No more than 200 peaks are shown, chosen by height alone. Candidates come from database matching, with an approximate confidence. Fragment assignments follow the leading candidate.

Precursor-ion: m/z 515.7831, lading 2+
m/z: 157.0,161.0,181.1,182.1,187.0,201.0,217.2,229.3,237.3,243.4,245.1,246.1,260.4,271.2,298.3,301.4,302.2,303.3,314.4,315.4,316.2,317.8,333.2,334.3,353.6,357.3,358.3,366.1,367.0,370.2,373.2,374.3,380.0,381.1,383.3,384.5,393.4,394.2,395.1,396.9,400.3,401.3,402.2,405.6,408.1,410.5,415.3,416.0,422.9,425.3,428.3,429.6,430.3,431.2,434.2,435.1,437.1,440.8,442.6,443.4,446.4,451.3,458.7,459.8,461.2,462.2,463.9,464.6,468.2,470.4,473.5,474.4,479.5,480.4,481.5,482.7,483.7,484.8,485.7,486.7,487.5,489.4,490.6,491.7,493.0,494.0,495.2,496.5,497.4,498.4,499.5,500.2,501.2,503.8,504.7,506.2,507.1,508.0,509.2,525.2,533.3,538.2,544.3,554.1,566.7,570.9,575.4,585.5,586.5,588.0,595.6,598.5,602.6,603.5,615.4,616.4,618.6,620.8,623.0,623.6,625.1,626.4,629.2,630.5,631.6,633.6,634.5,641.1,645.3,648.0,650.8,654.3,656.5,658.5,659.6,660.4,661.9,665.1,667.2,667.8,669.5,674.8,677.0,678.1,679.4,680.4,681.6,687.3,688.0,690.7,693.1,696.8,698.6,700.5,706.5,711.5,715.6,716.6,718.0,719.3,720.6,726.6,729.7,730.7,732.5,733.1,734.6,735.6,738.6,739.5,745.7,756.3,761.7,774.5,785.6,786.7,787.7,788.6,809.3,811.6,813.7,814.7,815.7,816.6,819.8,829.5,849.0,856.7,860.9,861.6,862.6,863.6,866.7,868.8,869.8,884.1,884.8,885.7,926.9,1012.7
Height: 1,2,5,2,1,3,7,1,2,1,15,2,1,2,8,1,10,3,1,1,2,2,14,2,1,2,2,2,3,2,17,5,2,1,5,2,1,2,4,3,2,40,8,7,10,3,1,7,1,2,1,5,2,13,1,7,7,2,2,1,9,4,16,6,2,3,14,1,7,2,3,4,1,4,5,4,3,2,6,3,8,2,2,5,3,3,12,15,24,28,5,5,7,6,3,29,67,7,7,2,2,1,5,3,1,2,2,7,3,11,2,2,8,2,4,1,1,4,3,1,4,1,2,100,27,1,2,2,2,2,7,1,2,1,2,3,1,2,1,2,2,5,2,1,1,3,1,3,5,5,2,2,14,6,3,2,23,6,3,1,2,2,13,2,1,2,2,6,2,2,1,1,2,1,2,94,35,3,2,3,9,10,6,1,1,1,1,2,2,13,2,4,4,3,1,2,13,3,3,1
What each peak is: 333.2: y2+ +WK | 446.4: y3+ +L | 630.5: y5+ +LA | 729.7: y6+ +V | 786.7: y7+ +G | 458.7: y8++ +E | 245.1: b2+ +DE | 302.2: b3+ +G | 401.3: b4+ +V | 585.5: b6+ +LA | 698.6: b7+ +L | 884.8: b8+ +W | 383.3: b4-H2O+ | 496.5: b5-H2O+ | 217.2: a2+ | 507.1: p-H2O++ | 384.5: b4-H2O+ iso1 | 402.2: b4+ iso1 | 586.5: b6+ iso1 | 631.6: y5+ iso1 | 730.7: y6+ iso1 | 787.7: y7+ iso1 | 885.7: b8+ iso1
Putative peptide: DEGVLALWK
Assignment confidence: 99%
Formula: C48H75N11O14 | Theoretical neutral mass: 1029.5495 Da | Error: +2.1 ppm | Bonds covered: 7 of 8 | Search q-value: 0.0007 | Order not shown by the fragments: L5-A6

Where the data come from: The material is from Selaginella moellendorffii. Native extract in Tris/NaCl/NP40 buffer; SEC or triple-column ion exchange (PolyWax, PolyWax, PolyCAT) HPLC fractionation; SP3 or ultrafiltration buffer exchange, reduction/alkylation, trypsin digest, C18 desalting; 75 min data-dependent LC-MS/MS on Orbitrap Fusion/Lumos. Protein cleavage by trypsin. Instrument: Orbitrap Fusion Lumos. Fragment tolerance: 0.5 m/z.